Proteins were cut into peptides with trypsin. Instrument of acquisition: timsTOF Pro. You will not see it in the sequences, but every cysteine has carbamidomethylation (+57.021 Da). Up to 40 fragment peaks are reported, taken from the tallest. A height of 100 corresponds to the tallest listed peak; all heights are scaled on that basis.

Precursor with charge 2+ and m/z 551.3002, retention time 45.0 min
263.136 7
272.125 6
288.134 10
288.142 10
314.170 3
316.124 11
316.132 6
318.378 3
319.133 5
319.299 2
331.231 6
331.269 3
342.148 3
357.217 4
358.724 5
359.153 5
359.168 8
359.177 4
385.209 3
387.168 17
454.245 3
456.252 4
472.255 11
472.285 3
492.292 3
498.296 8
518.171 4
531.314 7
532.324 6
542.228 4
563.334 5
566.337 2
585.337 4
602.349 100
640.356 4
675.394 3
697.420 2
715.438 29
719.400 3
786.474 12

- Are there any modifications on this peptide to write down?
  Yep: cyclisation to pyroglutamate on the N-terminus.

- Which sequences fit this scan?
  * [Gln->pyro-Glu]-QGFAIAEALAK [0.99]

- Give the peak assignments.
  * 272.125 = AEA internal
* 288.134 = a3+
* 314.170 = IAE internal
* 316.132 = b3+
* 331.231 = y3+
* 385.209 = AIAE internal
* 387.168 = b4+
* 531.314 = y5+
* 602.349 = y6+
* 697.420 = y7-H2O+
* 715.438 = y7+
* 786.474 = y8+